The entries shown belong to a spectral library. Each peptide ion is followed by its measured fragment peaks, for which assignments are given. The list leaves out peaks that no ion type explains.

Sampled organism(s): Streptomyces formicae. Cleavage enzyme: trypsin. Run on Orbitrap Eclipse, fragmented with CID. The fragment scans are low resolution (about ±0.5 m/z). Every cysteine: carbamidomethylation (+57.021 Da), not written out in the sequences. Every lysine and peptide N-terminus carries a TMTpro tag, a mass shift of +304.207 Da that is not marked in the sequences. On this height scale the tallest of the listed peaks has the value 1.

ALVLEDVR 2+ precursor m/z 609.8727
274.2/0.500 <y2>
376.2/0.025 <b1>
389.2/0.041 <y3>
489.2/0.040 <b2>
588.3/0.078 <b3>
601.0/0.020 <precursor-H2O++>
701.5/0.034 <b4>
730.5/0.021 <y6>
830.6/0.063 <b5>
945.6/1.000 <b6>
946.6/0.085 <b6 isotope>
1044.6/0.035 <b7>
Certainty: 99%

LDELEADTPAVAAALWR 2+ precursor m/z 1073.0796
418.3/0.152 <b1>
533.3/0.490 <b2>
662.4/0.266 <b3>
687.4/0.124 <y6>
775.4/0.285 <b4>
904.5/0.474 <b5>
905.5/0.278 <b5 isotope>
954.6/0.311 <y9>
955.4/0.155 <y9 isotope>
975.5/0.277 <b6>
976.5/0.120 <b6 isotope>
1055.6/1.000 <y10>
1090.5/0.694 <b7>
1170.7/0.169 <y11>
1191.6/0.278 <b8>
1192.6/0.241 <b8 isotope>
1241.7/0.321 <y12>
1370.7/0.182 <y13>
1595.9/0.139 <y15-NH3>
1612.8/0.199 <y15>
Certainty: 99%

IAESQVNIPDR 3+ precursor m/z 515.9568
357.2/0.145 <y6++>
387.2/0.854 <y3>
388.1/0.150 <y3 isotope>
408.2/0.246 <b5-H2O++>
417.2/0.257 <b5++>
457.7/0.091 <b6-H2O++>
466.8/1.000 <b6++>
500.3/0.604 <y4>
501.2/0.099 <y4 isotope>
510.2/0.407 <precursor-H2O+++>
523.8/0.152 <b7++>
580.3/0.859 <b8++>
614.4/0.904 <y5>
615.3/0.263 <y5 isotope>
618.5/0.149 <b3>
713.4/0.221 <y6>
714.4/0.099 <y6 isotope>
833.4/0.299 <b5>
834.5/0.127 <b5 isotope>
Certainty: 99%

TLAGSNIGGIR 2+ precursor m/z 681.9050
406.3/0.227 <b1>
519.4/0.179 <b2>
590.5/0.326 <b3>
629.3/0.176 <y6 or b4-H2O>
672.9/1.000 <precursor-H2O++>
773.4/0.361 <y8>
844.5/0.324 <y9>
848.5/0.178 <b6>
957.5/0.523 <y10>
961.5/0.223 <b7>
1075.6/0.141 <b9>
1188.7/0.249 <b10>
Certainty: 99%